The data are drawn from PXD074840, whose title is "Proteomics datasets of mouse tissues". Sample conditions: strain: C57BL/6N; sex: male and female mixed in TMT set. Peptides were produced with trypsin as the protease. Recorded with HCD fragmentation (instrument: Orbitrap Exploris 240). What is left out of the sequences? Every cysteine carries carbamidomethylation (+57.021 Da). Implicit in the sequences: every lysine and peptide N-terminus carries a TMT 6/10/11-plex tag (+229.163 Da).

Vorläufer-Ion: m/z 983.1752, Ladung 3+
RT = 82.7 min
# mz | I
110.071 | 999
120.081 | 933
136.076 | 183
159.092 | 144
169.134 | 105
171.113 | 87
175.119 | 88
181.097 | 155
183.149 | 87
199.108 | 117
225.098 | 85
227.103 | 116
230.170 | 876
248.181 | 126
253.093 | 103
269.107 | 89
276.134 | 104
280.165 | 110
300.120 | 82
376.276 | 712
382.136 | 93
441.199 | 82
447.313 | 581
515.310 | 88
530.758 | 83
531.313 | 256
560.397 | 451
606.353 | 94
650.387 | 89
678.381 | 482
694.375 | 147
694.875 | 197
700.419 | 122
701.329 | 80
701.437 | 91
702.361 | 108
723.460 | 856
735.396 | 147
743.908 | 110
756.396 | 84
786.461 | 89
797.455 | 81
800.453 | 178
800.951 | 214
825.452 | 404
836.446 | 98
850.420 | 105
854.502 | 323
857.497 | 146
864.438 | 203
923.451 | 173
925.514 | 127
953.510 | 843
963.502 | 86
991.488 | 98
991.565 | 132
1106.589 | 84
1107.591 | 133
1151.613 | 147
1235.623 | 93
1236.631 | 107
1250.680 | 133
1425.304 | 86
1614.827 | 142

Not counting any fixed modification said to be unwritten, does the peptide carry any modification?
Negative.

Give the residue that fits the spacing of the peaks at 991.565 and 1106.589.
Observed difference: 115.024. Matching residue: aspartate (D). Residue mass: 115.027.

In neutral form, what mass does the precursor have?
Computed: 2946.504 Da. Method: (m/z − 1.00728) × 3.

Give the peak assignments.
376.28 y1, 447.31 y2, 560.40 y3, 723.46 y4, 854.50 y5, 991.57 y6, 1106.59 y7, 1235.62 y8, 531.31 b3, 678.38 b4, 825.45 b5, 953.51 b6, 1151.61 b8, 1250.68 b9, 650.39 a4, 797.46 a5, 925.51 a6, 171.11 int(PT-CO), 181.10 int(PT-H2O), 199.11 int(PT), 225.10 int(DH-CO), 253.09 int(DH), 269.11 int(HM), 276.13 int(FQ), 382.14 int(EDH), 110.07 imm. H, 120.08 imm. F, 136.08 imm. Y, 230.17 intact tag, 1236.63 y8 13C

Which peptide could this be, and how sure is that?
PGFFFQPTVFTDVEDHMYIAK, probability 99%